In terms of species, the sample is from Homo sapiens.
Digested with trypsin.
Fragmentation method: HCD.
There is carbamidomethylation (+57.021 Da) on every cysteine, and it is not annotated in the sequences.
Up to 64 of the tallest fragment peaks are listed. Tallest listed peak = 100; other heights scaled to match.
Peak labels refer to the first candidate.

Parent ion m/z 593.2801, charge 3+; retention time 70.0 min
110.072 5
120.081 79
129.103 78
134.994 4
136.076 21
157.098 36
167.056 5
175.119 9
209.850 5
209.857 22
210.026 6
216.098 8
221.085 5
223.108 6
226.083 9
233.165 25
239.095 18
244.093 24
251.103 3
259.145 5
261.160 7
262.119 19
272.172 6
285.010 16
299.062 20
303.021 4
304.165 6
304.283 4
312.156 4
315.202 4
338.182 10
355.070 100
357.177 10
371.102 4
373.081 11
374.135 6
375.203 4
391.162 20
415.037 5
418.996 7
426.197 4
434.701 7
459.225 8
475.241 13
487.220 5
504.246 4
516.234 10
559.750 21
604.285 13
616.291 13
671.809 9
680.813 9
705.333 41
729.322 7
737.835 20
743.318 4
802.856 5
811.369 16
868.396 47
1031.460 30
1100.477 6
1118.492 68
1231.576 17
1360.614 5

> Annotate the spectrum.
immonium H 110.072 | immonium F 120.081 | a1+ 129.103 | immonium Y 136.076 | b1+ 157.098 | y1+ 175.119 | internal-NE-CO 216.098 | internal-SY-CO 223.108 | internal-NE-H2O 226.083 | internal-NE 244.093 | internal-SY 251.103 | internal-FN 262.119 | b2+ 304.165 | y2+ 338.182 | internal-NEL 357.177 | internal-FNE 391.162 | y6++ 434.701 | y3+ 475.241 | internal-FNEL 504.246 | y7++ 516.234 | y8++ 559.750 | y4+ 604.285 | y9++ 616.291 | y10-H2O++ 671.809 | y10++ 680.813 | y5+ 705.333 | y11-NH3++ 729.322 | y11++ 737.835 | y12-NH3++ 802.856 | y12++ 811.369 | y6+ 868.396 | y7+ 1031.460 | y8-H2O+ 1100.477 | y8+ 1118.492 | y9+ 1231.576 | y10+ 1360.614

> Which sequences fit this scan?
(+43.01)-LFNELSYYTEHYR
Confidence: 0.99

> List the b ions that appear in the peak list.
b1 and b2.